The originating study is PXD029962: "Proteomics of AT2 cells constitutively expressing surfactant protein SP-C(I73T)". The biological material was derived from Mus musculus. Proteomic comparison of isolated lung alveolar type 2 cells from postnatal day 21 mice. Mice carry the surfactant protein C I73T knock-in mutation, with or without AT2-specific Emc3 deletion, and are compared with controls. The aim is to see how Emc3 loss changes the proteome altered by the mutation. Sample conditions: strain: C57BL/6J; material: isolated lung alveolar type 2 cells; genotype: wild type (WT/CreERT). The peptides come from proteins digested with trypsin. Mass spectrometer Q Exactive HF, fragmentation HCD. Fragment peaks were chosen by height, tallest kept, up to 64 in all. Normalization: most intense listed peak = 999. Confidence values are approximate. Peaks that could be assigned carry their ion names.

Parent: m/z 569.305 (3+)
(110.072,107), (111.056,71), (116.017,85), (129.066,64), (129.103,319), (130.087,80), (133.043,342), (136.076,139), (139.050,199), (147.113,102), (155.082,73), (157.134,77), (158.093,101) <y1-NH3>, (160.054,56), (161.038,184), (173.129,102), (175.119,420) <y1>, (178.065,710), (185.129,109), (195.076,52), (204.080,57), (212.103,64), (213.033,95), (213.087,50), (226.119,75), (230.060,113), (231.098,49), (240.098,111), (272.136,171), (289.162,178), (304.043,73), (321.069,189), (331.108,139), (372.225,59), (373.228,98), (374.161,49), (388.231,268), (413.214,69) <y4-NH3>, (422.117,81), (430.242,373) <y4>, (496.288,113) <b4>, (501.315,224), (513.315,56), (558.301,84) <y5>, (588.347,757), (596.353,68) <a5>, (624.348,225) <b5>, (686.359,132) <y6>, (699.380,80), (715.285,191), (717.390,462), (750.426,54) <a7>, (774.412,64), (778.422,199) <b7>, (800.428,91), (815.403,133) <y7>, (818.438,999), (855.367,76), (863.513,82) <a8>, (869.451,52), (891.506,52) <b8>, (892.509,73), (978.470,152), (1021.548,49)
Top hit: RPLEQPGLEQQPSAR
Conf.: very high, 99%
Molecular formula: C72H120N24O24
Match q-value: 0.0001
Taxon: Mus musculus
Observed mass: 1704.893 Da
Probably mixed in: C[Carbamidomethyl]C[Carbamidomethyl]TESLVNR, charge 2, m/z 569.76; its peaks: 289.16 y2; 321.07 b2; 388.23 y3; 422.12 b3; 501.32 y4; 588.35 y5; 717.39 y6; 818.44 y7; 978.47 y8